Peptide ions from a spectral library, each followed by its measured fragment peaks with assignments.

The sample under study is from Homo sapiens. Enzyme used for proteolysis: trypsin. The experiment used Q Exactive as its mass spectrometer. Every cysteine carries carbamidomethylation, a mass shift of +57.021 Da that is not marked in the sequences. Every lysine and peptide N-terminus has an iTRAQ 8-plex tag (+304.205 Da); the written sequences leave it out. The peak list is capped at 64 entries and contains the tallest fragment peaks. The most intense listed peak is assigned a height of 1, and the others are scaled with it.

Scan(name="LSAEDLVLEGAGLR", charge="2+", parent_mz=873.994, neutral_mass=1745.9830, m_z=[110.072, 112.087, 136.076, 139.087, 141.093, 141.103, 143.100, 145.100, 145.110, 147.109, 149.117, 158.092, 159.104, 161.111, 163.098, 163.111, 165.118, 175.119, 201.183, 203.184, 205.190, 219.193, 221.194, 223.201, 255.086, 271.176, 304.227, 305.209, 328.199, 374.232, 390.299, 392.241, 395.204, 404.277, 418.294, 451.315, 473.284, 475.319, 487.317, 505.330, 548.367, 569.285, 576.365, 602.329, 604.365, 662.410, 705.406, 715.415, 814.482, 820.434, 833.444, 865.491, 922.541, 927.563, 933.518, 1032.589, 1042.590, 1085.602, 1171.639, 1242.670, 1329.703, 1442.789, 1443.786, 1528.803], y=[0.24, 0.10, 0.40, 0.20, 0.42, 0.17, 0.41, 0.40, 0.28, 0.48, 0.13, 0.21, 0.16, 0.15, 0.09, 0.15, 0.09, 0.72, 1.00, 0.52, 0.21, 0.43, 0.22, 0.11, 0.12, 0.12, 0.27, 0.44, 0.10, 0.11, 0.28, 0.09, 0.13, 0.16, 0.98, 0.33, 0.67, 0.12, 0.17, 0.20, 0.11, 0.09, 0.16, 0.12, 0.12, 0.09, 0.12, 0.18, 0.15, 0.32, 0.09, 0.12, 0.09, 0.59, 0.20, 0.14, 0.20, 0.13, 0.13, 0.16, 0.64, 0.61, 0.80, 0.11], ion=["", "imm R-NH3", "", "", "", "", "", "", "", "", "", "y1-NH3", "", "", "", "", "", "y1", "", "", "", "", "", "", "", "y2-NH3", "", "", "y3-NH3", "", "a1", "", "", "", "b1", "", "y5", "", "b2-H2O", "b2", "a3", "", "b3", "y6", "", "", "b4", "y7", "y8", "b5", "", "prec-NH3++", "", "y9", "b6", "b7", "y10", "", "y11", "y12", "y13", "", "", ""])
Probability correct: 99%

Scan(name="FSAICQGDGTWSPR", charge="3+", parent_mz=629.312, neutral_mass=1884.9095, m_z=[101.071, 110.072, 133.043, 136.076, 139.087, 141.093, 141.102, 143.100, 145.100, 145.110, 147.109, 149.117, 157.097, 159.092, 159.104, 160.087, 161.111, 162.095, 163.098, 163.111, 175.119, 178.064, 183.113, 183.149, 201.183, 203.184, 205.190, 219.193, 221.194, 223.201, 237.123, 255.145, 272.172, 274.687, 289.096, 305.209, 318.145, 359.204, 404.278, 410.745, 418.294, 451.315, 452.271, 468.273, 521.297, 525.293, 539.308, 545.284, 548.368, 565.356, 582.354, 592.336, 607.330, 610.345, 638.378, 695.437, 703.351, 723.431, 737.445, 820.485, 838.496, 875.400, 953.470, 955.600], y=[0.08, 0.10, 0.23, 1.00, 0.12, 0.16, 0.09, 0.19, 0.21, 0.10, 0.20, 0.11, 0.06, 0.18, 0.06, 0.06, 0.06, 0.06, 0.08, 0.09, 0.17, 0.08, 0.07, 0.07, 0.51, 0.25, 0.18, 0.35, 0.15, 0.13, 0.13, 0.14, 0.15, 0.20, 0.07, 0.28, 0.07, 0.13, 0.06, 0.08, 0.20, 0.61, 0.19, 0.13, 0.21, 0.22, 0.20, 0.13, 0.56, 0.06, 0.15, 0.21, 0.08, 0.50, 0.35, 0.08, 0.28, 0.18, 0.20, 0.19, 0.12, 0.16, 0.06, 0.07], ion=["imm Q", "", "imm C(cam)", "", "", "", "", "", "", "", "", "", "", "imm W", "", "", "", "", "", "", "y1", "", "", "", "", "", "", "", "", "", "", "y2-NH3", "y2", "", "", "", "", "y3", "", "", "", "", "", "", "b2-H2O", "", "b2", "y4", "", "", "a3", "b3-H2O", "", "b3", "", "a4", "y6", "b4", "", "", "", "y8", "", ""])
Probability correct: 99%